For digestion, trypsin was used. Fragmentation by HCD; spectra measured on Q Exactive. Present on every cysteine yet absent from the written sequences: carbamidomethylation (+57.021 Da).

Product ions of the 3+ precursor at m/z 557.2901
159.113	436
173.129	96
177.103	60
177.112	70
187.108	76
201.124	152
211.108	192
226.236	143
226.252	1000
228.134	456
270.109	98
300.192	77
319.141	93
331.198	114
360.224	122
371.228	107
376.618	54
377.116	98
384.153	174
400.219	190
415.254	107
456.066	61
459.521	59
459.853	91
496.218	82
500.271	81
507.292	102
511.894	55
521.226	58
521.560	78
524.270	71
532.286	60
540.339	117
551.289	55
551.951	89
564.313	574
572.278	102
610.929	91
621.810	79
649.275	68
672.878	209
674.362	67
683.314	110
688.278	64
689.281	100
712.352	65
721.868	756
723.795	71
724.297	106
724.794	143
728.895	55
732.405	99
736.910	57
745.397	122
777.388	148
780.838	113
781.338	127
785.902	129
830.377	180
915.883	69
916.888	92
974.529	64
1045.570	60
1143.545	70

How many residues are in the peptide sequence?
Number of residues: 15.

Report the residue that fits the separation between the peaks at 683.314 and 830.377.
The residue matching the gap of 147.063 is phenylalanine (F), residue mass 147.068.

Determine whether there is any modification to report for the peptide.
Yes, it carries phosphorylation on S12.

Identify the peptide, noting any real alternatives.
* VQSIVAEIFGKS(+79.97)PSK, 0.95

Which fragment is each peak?
  721.868 y13²⁺
  228.134 b2
  672.878 y13-H3PO4²⁺
  211.108 b2-NH3
  400.219 y4-H3PO4
  830.377 y7
  777.388 y14-NH3²⁺
  785.902 y14²⁺
  331.198 y3
  683.314 y6
  371.228 internal SIVA
  572.278 y10²⁺
  732.405 y7-H3PO4
  621.810 y11²⁺
  300.192 internal SIV
  524.270 y14³⁺
  1143.545 y10
  974.529 y9-H3PO4
  1045.570 y10-H3PO4
  736.910 y14-H3PO4²⁺
  551.289 p-H2O³⁺